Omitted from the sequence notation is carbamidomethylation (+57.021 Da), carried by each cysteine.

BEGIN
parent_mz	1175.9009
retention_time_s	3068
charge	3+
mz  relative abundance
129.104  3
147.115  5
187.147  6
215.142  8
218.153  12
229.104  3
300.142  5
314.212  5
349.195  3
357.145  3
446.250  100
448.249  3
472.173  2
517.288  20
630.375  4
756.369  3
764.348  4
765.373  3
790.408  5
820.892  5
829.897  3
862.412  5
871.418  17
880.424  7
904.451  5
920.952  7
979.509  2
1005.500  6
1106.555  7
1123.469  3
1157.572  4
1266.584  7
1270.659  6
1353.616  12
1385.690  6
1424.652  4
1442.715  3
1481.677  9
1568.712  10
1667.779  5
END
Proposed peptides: {"TIVYNVNHSELDGSETVVSGASCTTNCLAPMAK": "99%"}
PTMs: only the fixed ones
Formula: C146H237N41O54S3
Share of listed intensity explained: 93%
Explained peaks: y1-H2O at 129.104 | y1 at 147.115 | a2 at 187.147 | b2 at 215.142 | y2 at 218.153 | int. PM at 229.104 | int. APM at 300.142 | b3 at 314.212 | y3 at 349.195 | y4 at 446.250 | y5 at 517.288 | y6 at 630.375 | b14-H2O^2+ at 756.369 | b14^2+ at 765.373 | y7 at 790.408 | b15-H2O^2+ at 820.892 | b15^2+ at 829.897 | b16-H2O^2+ at 871.418 | b16^2+ at 880.424 | y8 at 904.451 | b17-H2O^2+ at 920.952 | y9 at 1005.500 | y10 at 1106.555 | b10 at 1157.572 | y11 at 1266.584 | b11 at 1270.659 | y12 at 1353.616 | b12 at 1385.690 | y13 at 1424.652 | b13 at 1442.715 | y14 at 1481.677 | y15 at 1568.712 | y16 at 1667.779

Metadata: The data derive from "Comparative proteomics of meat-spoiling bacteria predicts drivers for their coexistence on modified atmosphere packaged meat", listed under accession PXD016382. Cleaved with trypsin. The spectra come from Q Exactive HF-X, and fragmentation was by HCD.